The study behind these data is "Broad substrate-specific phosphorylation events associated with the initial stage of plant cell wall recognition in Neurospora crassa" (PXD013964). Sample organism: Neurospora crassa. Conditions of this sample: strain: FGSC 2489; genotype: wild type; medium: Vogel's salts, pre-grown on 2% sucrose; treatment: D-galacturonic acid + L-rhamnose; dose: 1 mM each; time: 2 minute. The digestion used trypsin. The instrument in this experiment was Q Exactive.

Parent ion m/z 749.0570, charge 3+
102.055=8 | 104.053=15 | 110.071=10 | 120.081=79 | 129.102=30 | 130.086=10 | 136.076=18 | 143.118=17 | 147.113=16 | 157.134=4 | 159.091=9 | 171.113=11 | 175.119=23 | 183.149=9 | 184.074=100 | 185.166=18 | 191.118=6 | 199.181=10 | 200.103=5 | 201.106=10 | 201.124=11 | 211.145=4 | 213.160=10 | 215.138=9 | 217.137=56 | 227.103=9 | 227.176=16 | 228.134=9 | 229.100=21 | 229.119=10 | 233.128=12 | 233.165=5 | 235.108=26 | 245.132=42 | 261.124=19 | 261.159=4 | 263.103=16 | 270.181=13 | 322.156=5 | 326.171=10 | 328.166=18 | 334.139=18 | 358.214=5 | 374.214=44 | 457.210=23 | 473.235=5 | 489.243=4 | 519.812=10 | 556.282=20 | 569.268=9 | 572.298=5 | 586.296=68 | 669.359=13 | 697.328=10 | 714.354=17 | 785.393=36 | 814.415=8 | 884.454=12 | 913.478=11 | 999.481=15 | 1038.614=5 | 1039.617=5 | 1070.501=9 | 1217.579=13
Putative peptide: MLLPM(+15.99)VDVIFADVAQPDQAR (strong, 90%)
PTMs: oxidation on M5 | Calculated mass: 2244.1283 Da | Mass error: +9.3 ppm | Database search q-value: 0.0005 | From protein: rRNA 2'-O-methyltransferase fibrillarin (nop-1, Q9HE26) | Location: 227-246 | Organism: Neurospora crassa | Observed mass: 2244.149 Da | Order not fixed by the main ion series: M1-L2, P4-I9, F10-A11, Q18-A19
Interpreted peaks: 175.119 y1 +R; 374.214 y3 +QA; 489.243 y4 +D; 586.296 y5 +P; 714.354 y6 +Q; 785.393 y7 +A; 884.454 y8 +V; 999.481 y9 +D; 1217.579 y11 +FA; 245.132 b2 +ML; 358.214 b3 +L; 569.268 y5-NH3; 697.328 y6-NH3; 217.137 a2; 143.118 int(VA-CO); 171.113 int(VA); 183.149 int(LP-CO); 185.166 int(VI-CO); 199.181 int(LL-CO); 200.103 int(AQ); 211.145 int(LP); 213.160 int(VI); 227.176 int(LL); 233.165 int(IF-CO); 261.159 int(IF); 334.139 int(FAD); 104.053 immonium M; 120.081 immonium F